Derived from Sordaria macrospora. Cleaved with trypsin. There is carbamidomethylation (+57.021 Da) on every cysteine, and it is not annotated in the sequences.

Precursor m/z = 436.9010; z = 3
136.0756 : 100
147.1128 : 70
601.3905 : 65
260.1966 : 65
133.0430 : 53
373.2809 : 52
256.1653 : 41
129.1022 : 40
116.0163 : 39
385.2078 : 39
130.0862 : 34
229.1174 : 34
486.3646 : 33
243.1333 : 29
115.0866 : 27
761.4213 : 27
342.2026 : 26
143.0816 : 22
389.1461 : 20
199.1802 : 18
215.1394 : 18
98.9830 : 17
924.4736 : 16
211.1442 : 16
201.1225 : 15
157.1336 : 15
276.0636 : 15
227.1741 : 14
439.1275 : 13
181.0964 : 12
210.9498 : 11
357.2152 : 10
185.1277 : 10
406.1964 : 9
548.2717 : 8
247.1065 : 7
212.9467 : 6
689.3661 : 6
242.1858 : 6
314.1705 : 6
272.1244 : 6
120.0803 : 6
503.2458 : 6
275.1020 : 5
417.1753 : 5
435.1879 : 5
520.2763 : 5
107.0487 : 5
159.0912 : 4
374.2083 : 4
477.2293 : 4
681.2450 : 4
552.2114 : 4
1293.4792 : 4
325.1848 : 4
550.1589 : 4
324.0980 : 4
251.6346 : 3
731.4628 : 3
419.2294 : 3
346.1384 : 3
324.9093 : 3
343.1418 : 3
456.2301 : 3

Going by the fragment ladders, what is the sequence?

The precursor's neutral mass is 1307.681 Da, given m/z 436.9010 and charge 3+.

y ladder, starting at 19.018 for water plus a proton, read from the C-terminus:
y1 147.1128: +128.0950 = K
y2 260.1966: +113.0838 = L/I
y3 373.2809: +113.0843 = L/I
y4 486.3646: +113.0837 = L/I
y5 601.3905: +115.0259 = D
y6 761.4213: +160.0308 = C(+57.02)
End of the y ladder to MH+: 547.27 = a gap, not read here

The b series is read from the N-terminus and starts from a proton (1.007):
b2 143.0816: +142.0743 = a mass that would fit A + A
b3 256.1653: +113.0837 = L/I
b4 385.2078: +129.0425 = E
b5 548.2717: +163.0639 = Y

Combined: <gap 142.0743>LEYCDLLLK. These steps give only the mass of each gap. I and L are not distinguished.

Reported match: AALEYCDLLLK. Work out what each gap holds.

The gap of 142.0743 is AA, calculated 142.074.
The whole peptide comes to 1307.680 Da, against 1307.681 measured.

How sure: confident
Fragment ions: 115.09 [a2]; 129.10 [y1-H2O]; 130.09 [y1-NH3]; 133.04 [Imm-C(cam)]; 136.08 [Imm-Y]; 143.08 [b2]; 147.11 [y1]; 157.13 [internal AL-CO]; 185.13 [internal AL]; 199.18 [internal LL-CO]; 201.12 [internal DL-CO]; 215.14 [internal LE-CO]; 227.17 [internal LL]; 229.12 [internal DL]; 242.19 [y2-H2O]; 243.13 [internal LE]; 256.17 [b3]; 260.20 [y2]; 276.06 [internal CD]; 314.17 [internal ALE]; 342.20 [internal DLL]; 357.22 [a4]; 373.28 [y3]; 385.21 [b4]; 389.15 [internal CDL]; 406.20 [internal LEY]; 439.13 [internal YCD]; 486.36 [y4]; 520.28 [a5]; 548.27 [b5]; 552.21 [internal YCDL]; 601.39 [y5]; 761.42 [y6]